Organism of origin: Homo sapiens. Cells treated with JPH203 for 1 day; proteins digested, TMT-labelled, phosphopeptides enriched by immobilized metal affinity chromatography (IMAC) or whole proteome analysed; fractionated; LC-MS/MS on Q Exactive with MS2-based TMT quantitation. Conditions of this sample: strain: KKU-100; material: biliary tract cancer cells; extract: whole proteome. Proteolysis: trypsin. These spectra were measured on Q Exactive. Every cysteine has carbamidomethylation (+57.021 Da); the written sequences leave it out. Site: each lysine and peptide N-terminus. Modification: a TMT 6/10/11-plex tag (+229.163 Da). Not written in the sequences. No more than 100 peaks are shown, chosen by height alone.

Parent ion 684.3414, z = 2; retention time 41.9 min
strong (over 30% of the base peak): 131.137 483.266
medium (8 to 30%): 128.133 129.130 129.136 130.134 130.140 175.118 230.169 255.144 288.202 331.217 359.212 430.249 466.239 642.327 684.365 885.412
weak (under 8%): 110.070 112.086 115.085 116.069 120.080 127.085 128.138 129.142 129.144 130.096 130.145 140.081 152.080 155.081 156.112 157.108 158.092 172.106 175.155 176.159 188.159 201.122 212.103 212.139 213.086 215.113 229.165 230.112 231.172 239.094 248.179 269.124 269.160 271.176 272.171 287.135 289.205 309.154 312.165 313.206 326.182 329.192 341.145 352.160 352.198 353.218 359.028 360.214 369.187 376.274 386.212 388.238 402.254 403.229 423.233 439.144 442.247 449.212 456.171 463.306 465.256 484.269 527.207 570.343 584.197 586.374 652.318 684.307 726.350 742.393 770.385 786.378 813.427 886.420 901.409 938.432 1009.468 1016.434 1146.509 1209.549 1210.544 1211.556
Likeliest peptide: EAPDQDPGGPR
Posterior probability: 99%
Modifications: only the fixed ones; Chemical formula: C54[13C]4H91N16[15N]O21; Mass error: +0.2 ppm; Bond coverage: 9 of 10; Source protein: tRNA-dihydrouridine(20) synthase [NAD(P)+]-like (DUS2, Q9NX74); Observed mass: 1366.668 Da; Order taken from the database: P3-D4
Peak identities:
112.086	Imm-R-17
127.085	PG-28 internal
128.133	reporter ion
128.138	reporter ion
129.130	reporter ion
129.136	reporter ion
129.142	reporter ion
129.144	reporter ion
130.134	reporter ion
130.140	reporter ion
130.145	reporter ion
131.137	reporter ion
155.081	PG internal
157.108	y1-18
158.092	y1-17
175.118	y1
212.103	PGG internal
213.086	PD internal
230.169	tag ion
231.172	tag ion isotope
255.144	y2-17
272.171	y2
309.154	PGGP internal
312.165	y3-17
329.192	y3
331.217	a1
341.145	PDQ internal
359.212	b1
360.214	b1 isotope
369.187	y4-17
386.212	y4
402.254	a2
430.249	b2
456.171	PDQD internal
466.239	y5-17
483.266	y5
484.269	y5 isotope
642.327	b4
726.350	y7
742.393	a5
770.385	b5
885.412	b6
886.420	b6 isotope
938.432	y9
1009.468	y10